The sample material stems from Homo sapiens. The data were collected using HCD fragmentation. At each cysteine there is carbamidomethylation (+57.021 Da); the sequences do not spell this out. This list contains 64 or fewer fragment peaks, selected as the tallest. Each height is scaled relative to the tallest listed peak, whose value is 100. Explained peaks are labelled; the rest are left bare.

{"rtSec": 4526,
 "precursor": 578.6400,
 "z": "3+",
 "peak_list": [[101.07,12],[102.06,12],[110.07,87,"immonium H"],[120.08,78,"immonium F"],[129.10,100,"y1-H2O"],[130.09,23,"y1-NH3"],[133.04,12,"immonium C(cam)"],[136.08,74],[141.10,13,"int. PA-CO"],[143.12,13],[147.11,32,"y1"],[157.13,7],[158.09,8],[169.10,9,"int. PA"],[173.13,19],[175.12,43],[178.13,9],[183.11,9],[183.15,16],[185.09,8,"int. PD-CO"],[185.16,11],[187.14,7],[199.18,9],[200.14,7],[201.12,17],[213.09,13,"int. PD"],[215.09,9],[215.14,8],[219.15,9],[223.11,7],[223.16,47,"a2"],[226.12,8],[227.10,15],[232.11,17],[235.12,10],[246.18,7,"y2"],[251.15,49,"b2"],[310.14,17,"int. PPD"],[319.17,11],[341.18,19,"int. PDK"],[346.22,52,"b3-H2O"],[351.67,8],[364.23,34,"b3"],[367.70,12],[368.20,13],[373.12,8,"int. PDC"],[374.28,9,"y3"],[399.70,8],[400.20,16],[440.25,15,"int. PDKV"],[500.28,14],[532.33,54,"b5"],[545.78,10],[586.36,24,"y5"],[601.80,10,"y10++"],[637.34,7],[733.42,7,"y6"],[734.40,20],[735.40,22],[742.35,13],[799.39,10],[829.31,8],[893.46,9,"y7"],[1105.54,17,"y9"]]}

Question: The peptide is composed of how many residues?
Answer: Its length is 15 residues.

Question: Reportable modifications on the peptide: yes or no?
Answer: No, none to report.

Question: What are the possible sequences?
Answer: HILPAPPDCFPDKVK, confident